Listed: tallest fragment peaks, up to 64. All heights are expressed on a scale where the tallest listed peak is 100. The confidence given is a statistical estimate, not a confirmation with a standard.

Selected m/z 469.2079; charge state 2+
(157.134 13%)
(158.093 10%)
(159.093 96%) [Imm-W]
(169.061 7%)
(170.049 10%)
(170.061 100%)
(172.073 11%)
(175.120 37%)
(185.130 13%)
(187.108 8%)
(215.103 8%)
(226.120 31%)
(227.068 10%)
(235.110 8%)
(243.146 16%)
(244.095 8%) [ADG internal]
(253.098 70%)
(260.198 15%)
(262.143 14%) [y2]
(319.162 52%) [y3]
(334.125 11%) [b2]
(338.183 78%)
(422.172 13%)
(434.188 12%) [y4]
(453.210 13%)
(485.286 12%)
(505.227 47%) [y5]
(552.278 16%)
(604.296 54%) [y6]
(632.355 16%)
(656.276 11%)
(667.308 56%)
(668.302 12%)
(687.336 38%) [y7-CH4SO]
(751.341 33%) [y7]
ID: WM(+15.99)VADGDK (confident)
Chemical formula: C40H60N10O14S
Precursor mass error: +0.1 ppm
Protein match: non-specific serine/threonine protein kinase (MLK1, B8C8L4)
Residues: 291-298
Measured neutral mass: 936.401 Da
Order taken from the database: D7-K8

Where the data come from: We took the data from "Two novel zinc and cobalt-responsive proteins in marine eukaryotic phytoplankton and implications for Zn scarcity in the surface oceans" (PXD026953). Sample details: organism: Thalassiosira pseudonana; strain: CCMP1335; material: whole cells; treatment: cobalt added (no zinc); time: log phase; medium: EDTA-buffered trace metal seawater medium. Protease used: trypsin. For these measurements the instrument was Q Exactive.